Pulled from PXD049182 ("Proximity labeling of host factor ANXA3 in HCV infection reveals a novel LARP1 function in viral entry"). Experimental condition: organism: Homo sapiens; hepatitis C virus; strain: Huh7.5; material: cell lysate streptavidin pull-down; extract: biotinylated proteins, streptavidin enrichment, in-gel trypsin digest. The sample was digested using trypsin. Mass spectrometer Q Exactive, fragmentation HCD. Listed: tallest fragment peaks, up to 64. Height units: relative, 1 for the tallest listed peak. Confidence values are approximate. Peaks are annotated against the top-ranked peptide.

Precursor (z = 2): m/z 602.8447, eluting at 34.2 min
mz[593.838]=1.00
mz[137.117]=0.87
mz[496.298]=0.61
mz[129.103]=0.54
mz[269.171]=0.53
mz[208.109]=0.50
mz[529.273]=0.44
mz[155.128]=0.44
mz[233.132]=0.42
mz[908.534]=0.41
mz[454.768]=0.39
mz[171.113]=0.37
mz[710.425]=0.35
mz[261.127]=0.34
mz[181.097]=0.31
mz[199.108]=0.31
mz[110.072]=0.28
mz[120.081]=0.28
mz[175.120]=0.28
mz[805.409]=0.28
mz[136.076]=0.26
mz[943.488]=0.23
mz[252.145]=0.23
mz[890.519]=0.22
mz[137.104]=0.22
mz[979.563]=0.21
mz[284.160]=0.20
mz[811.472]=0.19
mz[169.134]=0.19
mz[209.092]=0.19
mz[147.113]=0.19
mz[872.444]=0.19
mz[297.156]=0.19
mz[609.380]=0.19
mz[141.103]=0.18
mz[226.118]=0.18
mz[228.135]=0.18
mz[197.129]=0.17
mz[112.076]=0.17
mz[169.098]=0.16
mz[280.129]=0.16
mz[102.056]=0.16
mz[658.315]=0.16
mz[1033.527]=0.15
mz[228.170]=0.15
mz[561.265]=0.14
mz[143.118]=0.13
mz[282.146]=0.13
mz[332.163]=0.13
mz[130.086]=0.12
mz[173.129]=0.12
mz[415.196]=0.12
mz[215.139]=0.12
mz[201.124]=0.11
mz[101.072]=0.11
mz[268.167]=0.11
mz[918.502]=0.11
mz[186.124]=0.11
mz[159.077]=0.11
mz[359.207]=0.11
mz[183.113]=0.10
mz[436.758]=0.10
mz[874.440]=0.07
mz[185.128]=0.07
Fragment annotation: y1 = 155.128; y2 = 269.171; y5 = 496.298; y6 = 609.380; y7 = 710.425; y8 = 811.472; y9 = 908.534; y9^2 = 454.768; y10 = 979.563; b2 = 226.118; b3 = 297.156; y1-H2O = 137.117; y2-NH3 = 252.145; y9-H2O = 890.519; b2-H2O = 208.109; b2-NH3 = 209.092; b3-NH3 = 280.129; b9-H2O = 805.409; b10-H2O = 918.502; b11-NH3 = 1033.527; a1 = 101.072; prec-H2O^2 = 593.838; internal PA-CO = 141.103; internal IG-CO = 143.118; internal PA = 169.098; internal IG = 171.113; internal PT-H2O = 181.097; internal TI-H2O = 197.129; internal PT = 199.108; internal TI = 215.139; internal LN = 228.135
Leading candidate: QPAPTTIGGLNK(+8)
ID confidence: 0.99
Modified residues: a heavy SILAC label on K12 | Precursor error: +3.8 ppm | Explained intensity: 60% | Bonds covered: 8 of 11 | From protein: Microtubule-associated protein 4 (MAP4, P27816)